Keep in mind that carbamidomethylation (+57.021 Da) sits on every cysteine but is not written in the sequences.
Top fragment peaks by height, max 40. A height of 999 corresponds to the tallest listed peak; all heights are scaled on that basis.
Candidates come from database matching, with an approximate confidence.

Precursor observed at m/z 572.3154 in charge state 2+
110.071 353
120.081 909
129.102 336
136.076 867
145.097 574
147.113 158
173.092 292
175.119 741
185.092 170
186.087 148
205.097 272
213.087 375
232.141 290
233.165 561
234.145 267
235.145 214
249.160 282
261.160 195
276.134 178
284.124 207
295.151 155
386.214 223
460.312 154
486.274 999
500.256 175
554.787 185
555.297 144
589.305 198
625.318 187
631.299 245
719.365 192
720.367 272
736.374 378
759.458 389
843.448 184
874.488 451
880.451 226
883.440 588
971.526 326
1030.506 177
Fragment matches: y1 147.113; y2 234.145; y4 460.312; y7 759.458; y8 874.488; y9++ 486.274; b2 173.092; y1-H2O 129.102; a2 145.097; APD internal 284.124; PDAIDL internal 625.318
Possible identities:
1) TAPDAIDLISK (confidence 0.99)
Modifications: none; Calculated mass: 1142.6183 Da; Matched intensity: 30%; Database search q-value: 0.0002; Source protein: Pkinase-domain-containing protein (A0A0F7SEJ6)

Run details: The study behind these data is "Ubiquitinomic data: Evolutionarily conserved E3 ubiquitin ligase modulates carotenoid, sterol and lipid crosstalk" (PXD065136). The sample analysed here came from Phaffia rhodozyma. Experimental condition: strain: CBS 6938; genotype: wild type; material: cells; time: 12 h culture; extract: K-ε-GG ubiquitin remnant peptide enrichment. The digestion used trypsin. The instrument was Q Exactive HF-X, and the fragmentation method was HCD.